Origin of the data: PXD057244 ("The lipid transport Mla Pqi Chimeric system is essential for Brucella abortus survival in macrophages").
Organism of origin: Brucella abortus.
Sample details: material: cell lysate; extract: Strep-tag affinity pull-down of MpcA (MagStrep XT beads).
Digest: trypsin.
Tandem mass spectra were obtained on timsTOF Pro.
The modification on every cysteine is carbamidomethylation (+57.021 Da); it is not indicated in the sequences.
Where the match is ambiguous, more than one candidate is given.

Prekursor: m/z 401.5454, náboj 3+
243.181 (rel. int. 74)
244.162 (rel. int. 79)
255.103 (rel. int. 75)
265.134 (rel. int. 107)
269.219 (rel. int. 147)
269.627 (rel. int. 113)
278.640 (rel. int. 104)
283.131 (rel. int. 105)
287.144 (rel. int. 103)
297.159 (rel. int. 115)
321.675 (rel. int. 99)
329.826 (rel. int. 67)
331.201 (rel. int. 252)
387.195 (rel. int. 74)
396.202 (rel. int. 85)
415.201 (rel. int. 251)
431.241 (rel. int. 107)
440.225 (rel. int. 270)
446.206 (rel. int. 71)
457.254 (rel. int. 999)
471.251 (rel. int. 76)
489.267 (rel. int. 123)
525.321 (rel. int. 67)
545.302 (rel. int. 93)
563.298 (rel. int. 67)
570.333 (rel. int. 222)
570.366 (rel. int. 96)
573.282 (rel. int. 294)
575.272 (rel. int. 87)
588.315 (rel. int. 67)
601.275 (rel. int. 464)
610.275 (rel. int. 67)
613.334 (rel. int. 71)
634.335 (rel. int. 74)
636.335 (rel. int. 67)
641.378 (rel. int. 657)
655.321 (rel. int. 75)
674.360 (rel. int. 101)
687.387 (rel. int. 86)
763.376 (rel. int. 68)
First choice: EREWISASPK (confidence 99%)
Mods: none | Elemental formula: C53H83N15O17 | Monoisotopic mass: 1201.6091 Da | Precursor mass error: +4.3 ppm | Explained intensity: 26% | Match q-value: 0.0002 | Protein match: Energy-dependent translational throttle protein EttA (ettA, Q57C54) | Precursor neutral mass: 1201.614 Da | Stretches of unproven order: E1-E3, S6-A7, P9-K10
What each peak is: 244.162 y2; 331.201 y3; 387.195 a3; 415.201 b3; 471.251 y5-H2O; 489.267 y5; 573.282 a4; 601.275 b4